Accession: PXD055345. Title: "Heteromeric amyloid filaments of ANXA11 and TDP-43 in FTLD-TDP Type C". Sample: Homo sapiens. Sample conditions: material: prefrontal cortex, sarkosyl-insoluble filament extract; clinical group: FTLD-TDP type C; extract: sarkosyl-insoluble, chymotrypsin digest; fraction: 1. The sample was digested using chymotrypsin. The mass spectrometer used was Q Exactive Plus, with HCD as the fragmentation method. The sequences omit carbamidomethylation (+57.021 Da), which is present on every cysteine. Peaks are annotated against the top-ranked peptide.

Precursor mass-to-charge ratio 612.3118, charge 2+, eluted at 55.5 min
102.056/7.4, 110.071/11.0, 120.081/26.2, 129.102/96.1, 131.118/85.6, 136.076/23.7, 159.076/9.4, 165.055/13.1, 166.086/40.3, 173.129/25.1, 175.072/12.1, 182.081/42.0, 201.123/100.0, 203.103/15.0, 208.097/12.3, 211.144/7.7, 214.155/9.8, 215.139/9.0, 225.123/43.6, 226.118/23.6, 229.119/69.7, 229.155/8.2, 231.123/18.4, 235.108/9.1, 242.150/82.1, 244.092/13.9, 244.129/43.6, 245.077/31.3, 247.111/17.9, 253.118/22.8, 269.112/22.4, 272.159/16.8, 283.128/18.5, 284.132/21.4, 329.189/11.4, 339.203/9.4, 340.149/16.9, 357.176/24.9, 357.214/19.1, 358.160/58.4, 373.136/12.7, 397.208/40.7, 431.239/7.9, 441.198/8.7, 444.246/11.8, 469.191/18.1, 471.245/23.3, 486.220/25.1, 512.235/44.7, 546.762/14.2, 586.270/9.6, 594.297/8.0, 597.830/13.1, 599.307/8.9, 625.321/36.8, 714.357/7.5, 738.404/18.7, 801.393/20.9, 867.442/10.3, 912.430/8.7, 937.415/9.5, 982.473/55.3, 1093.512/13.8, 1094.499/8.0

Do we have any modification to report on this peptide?
No, nothing to report.

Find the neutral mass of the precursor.
It is 1222.609 Da, since (m/z − 1.00728) × 2 gives that value.

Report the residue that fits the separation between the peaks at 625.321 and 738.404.
The interval measures 113.083 and matches leucine or isoleucine (L/I), residue mass 113.084.

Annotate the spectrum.
* 182.081 = y_1
* 269.112 = y_2
* 397.208 = y_3
* 512.235 = y_4
* 625.321 = y_5
* 738.404 = y_6
* 867.442 = y_7
* 982.473 = y_8
* 242.150 = b_2
* 357.176 = b_3
* 486.220 = b_4
* 599.307 = b_5
* 1093.512 = y_9-NH3
* 546.762 = y_9-H2O++
* 225.123 = b_2-NH3
* 340.149 = b_3-NH3
* 469.191 = b_4-NH3
* 214.155 = a_2
* 357.214 = IDK internal
* 358.160 = DEI internal
* 373.136 = QDE internal
* 444.246 = IDKS internal
* 471.245 = DEII internal
* 102.056 = immonium E
* 136.076 = immonium Y

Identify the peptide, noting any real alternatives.
LQDEIIDKSY
Reliability: very strong